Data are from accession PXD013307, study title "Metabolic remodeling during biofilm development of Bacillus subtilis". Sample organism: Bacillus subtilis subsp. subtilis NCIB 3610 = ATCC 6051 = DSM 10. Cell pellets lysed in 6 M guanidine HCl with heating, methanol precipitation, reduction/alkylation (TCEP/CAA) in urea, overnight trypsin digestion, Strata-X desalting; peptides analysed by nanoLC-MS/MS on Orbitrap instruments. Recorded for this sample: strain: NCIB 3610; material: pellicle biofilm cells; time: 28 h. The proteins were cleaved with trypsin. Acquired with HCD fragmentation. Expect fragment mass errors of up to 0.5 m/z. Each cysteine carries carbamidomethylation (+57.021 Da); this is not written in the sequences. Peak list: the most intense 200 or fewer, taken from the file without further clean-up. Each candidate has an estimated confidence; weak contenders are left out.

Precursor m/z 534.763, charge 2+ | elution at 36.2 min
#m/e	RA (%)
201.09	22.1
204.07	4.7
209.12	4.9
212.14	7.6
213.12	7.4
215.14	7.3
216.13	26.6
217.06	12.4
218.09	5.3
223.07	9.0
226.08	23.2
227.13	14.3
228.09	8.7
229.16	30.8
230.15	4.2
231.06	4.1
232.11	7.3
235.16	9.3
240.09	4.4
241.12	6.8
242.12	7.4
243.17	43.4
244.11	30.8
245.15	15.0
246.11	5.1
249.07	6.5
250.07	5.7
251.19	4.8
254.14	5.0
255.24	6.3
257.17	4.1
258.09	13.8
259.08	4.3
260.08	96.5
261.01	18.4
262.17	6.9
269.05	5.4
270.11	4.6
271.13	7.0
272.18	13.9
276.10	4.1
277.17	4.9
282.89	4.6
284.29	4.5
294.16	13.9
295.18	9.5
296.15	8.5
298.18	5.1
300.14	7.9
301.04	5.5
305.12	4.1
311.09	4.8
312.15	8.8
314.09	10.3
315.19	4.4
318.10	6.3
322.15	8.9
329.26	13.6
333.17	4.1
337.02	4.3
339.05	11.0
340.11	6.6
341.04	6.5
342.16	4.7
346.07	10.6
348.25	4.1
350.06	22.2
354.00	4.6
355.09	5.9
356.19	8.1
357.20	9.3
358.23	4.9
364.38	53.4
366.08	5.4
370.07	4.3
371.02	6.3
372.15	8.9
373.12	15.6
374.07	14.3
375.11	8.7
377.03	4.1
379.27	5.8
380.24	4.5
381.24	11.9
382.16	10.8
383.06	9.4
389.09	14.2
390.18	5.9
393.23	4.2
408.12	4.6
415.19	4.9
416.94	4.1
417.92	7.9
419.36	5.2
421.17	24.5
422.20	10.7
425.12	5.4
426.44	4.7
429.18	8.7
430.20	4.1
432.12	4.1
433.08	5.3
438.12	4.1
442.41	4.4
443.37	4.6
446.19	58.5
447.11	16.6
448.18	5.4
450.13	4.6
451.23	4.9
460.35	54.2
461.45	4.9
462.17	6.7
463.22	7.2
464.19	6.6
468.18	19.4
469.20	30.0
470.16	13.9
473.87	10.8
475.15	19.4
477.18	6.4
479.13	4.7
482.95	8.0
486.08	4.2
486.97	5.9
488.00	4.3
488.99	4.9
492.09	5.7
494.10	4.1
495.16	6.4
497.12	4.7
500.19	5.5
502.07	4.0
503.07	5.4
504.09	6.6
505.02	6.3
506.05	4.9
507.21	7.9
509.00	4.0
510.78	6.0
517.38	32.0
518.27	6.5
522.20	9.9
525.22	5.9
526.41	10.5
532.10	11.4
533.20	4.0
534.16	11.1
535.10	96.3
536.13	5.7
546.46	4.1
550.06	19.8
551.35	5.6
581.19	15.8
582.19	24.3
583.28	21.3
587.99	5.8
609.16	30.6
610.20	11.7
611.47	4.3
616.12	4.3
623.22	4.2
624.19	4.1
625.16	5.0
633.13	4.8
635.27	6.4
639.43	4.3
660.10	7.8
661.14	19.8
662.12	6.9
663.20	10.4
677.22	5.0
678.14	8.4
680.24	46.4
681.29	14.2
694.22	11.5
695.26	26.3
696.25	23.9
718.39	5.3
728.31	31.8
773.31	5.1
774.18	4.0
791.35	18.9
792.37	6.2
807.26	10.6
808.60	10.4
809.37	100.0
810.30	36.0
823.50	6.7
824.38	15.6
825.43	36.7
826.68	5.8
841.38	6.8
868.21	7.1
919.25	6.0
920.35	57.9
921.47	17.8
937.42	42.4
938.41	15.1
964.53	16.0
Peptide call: MQEAYWLK (near certain)
Modifications: none
Formula: C50H73N11O13S
Theoretical neutral mass: 1067.5110 Da
Bond coverage: 5 of 7
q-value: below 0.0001
Source protein: Plipastatin synthase subunit D (ppsD, P94459)
Protein positions: 2263-2270
Taxon: Bacillus subtilis
Precursor neutral mass: 1067.511 Da
Ions assigned: 809.37 = y6; 260.08 = b2 or y2; 446.19 = y3; 460.35 = b4 or y7-H2O²⁺; 680.24 = y5; 937.42 = y7; 810.30 = y6 M+1; 609.16 = y4; 469.20 = y7²⁺; 791.35 = b6-H2O or y6-H2O; 447.11 = y3 M+1; 938.41 = y7 M+1; 681.29 = y5 M+1; 389.09 = b3; 610.20 = y4 M+1; 372.15 = b3-NH3; 429.18 = y3-NH3; 623.22 = b5